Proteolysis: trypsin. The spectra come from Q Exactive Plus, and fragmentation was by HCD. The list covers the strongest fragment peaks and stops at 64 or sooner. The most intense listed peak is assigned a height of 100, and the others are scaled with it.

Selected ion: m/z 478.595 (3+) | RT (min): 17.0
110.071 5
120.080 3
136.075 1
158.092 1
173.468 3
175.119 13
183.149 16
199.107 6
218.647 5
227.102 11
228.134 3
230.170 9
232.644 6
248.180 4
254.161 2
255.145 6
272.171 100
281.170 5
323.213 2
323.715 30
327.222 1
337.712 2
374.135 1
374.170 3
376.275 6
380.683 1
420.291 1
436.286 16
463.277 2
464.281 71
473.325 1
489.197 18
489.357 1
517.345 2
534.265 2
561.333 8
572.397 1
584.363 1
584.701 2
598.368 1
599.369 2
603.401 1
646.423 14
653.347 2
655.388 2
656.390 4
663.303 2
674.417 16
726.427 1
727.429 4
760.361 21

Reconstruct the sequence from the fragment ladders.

A precursor at m/z 478.595 with charge 3+ means a neutral mass of 1432.763 Da.

From a start of water plus a proton (19.018), the y ions read from the C-terminal end:
y1 175.119: +156.101 = R
y2 272.171: +97.052 = P
y4 534.265: +262.094 = a gap that fits D + F, or M + M (order open)
y5 663.303: +129.038 = E
y6 760.361: +97.058 = P
What is left from the last y ion to MH+: 673.41 = a gap of unknown composition

b ladder from the N-terminus, baseline proton = 1.007:
b1 327.222: +326.215 = P with the terminal +229.16
b2 464.281: +137.059 = H
b3 561.333: +97.052 = P
b4 674.417: +113.084 = L/I

These steps get as far as [TMT6plex]-PHPLPE[gap 262.094]PR, leaving the gaps open. Any L could be I.

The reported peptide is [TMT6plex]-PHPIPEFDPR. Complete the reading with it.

262.094 = FD (calculated 262.095)
The peptide's calculated mass is 1432.767 Da.

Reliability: 99%
Peak annotations:
* 175.119 = y1
* 272.171 = y2
* 534.265 = y4
* 663.303 = y5
* 760.361 = y6
* 380.683 = y6 2+
* 327.222 = b1
* 464.281 = b2
* 232.644 = b2 2+
* 561.333 = b3
* 281.170 = b3 2+
* 674.417 = b4
* 337.712 = b4 2+
* 158.092 = y1-NH3
* 254.161 = y2-H2O
* 255.145 = y2-NH3
* 436.286 = a2
* 646.423 = a4
* 199.107 = int(PE-CO)
* 227.102 = int(PE)
* 374.170 = int(PEF)
* 489.197 = int(PEFD)
* 110.071 = imm H
* 120.080 = imm F
* 230.170 = whole tag